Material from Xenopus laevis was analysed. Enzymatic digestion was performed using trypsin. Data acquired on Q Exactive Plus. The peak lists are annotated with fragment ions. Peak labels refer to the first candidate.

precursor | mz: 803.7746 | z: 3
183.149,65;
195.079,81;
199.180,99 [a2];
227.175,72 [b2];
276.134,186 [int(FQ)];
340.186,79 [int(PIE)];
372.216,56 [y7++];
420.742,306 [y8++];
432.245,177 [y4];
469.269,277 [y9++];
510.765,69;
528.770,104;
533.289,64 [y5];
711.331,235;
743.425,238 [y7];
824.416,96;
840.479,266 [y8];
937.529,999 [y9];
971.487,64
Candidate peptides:
#1 LLPIEAANDLFFQPPPLTPTSK - very likely, 90%
Mods: none
Chemical formula: C114H177N25O32
Calculated monoisotopic mass: 2408.2991 Da
Mass error: +1.2 ppm
Matched intensity: 80%
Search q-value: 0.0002
Organism: Xenopus laevis
Order not fixed by the main ion series: P3-Q13, P16-L17, P19-K22